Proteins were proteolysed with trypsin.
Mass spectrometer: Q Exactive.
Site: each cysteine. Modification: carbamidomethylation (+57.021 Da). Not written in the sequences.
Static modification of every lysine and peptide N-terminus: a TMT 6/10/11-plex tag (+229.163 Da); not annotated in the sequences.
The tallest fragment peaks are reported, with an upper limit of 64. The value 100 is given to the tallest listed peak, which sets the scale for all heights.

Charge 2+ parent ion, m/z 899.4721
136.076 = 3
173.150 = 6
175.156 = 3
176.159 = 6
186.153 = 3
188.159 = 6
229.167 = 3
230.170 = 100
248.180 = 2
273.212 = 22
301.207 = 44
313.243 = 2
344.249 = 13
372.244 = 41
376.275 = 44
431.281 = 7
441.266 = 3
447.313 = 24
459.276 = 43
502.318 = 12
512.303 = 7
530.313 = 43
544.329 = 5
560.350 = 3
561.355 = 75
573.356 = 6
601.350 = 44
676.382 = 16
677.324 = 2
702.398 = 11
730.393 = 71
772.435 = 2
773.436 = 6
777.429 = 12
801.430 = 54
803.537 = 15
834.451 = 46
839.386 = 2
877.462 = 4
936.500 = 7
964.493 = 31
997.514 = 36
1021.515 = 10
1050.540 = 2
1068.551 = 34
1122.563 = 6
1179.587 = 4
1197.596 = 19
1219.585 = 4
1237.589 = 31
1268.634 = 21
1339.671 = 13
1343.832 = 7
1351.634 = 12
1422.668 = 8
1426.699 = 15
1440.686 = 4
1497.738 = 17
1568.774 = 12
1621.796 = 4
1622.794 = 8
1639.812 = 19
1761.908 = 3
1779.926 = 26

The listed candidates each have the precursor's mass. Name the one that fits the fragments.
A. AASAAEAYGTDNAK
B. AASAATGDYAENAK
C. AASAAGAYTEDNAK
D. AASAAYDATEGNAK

A, namely AASAAEAYGTDNAK.

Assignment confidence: firm
Marked peaks: 376.275 = y1 +K | 447.313 = y2 +A | 561.355 = y3 +N | 676.382 = y4 +D | 777.429 = y5 +T | 834.451 = y6 +G | 997.514 = y7 +Y | 1068.551 = y8 +A | 1197.596 = y9 +E | 1268.634 = y10 +A | 1339.671 = y11 +A | 1426.699 = y12 +S | 1497.738 = y13 +A | 301.207 = b1 +A | 372.244 = b2 +A | 459.276 = b3 +S | 530.313 = b4 +A | 601.350 = b5 +A | 730.393 = b6 +E | 801.430 = b7 +A | 964.493 = b8 +Y | 1021.515 = b9 +G | 1122.563 = b10 +T | 1237.589 = b11 +D | 1351.634 = b12 +N | 1422.668 = b13 +A | 544.329 = y3-NH3 | 1050.540 = y8-H2O | 1179.587 = y9-H2O | 441.266 = b3-H2O | 512.303 = b4-H2O | 1219.585 = b11-H2O | 273.212 = a1 | 344.249 = a2 | 431.281 = a3 | 502.318 = a4 | 573.356 = a5 | 702.398 = a6 | 773.436 = a7 | 936.500 = a8 | 136.076 = immonium Y | 230.170 = whole tag